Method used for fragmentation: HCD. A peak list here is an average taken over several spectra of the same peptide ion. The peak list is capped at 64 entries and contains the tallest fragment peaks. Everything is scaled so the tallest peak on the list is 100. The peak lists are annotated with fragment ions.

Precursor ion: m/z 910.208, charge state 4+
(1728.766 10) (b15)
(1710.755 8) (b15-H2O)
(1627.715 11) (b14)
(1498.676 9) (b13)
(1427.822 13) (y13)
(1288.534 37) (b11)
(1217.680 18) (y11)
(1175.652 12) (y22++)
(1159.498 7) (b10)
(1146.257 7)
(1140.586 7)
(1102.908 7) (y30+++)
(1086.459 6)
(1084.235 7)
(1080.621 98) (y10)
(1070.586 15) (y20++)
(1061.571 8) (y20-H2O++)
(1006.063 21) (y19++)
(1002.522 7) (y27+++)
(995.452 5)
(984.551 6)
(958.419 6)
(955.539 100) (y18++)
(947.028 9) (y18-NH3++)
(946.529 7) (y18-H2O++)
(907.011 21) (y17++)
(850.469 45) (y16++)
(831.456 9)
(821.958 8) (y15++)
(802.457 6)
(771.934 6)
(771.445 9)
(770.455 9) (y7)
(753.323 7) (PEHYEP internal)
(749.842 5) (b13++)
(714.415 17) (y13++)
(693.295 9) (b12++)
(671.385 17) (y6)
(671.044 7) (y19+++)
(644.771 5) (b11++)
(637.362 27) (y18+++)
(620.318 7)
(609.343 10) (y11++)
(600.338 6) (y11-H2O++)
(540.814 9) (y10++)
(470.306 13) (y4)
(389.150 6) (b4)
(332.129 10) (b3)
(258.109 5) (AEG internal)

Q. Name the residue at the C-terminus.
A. Residue: arginine (R).

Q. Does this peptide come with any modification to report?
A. None to report.

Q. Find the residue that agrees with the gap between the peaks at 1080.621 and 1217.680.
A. Observed difference: 137.059. Matching residue: histidine (H). Residue mass: 137.059.

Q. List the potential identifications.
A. MAEGPFPEHYEPIETPLGTNPLHPNVVSNPVVR
Match probability: 99%

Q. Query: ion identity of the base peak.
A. Peak m/z 955.539 -> y18++: the last 18 residues (PLGTNPLHPNVVSNPVVR), charge 2+.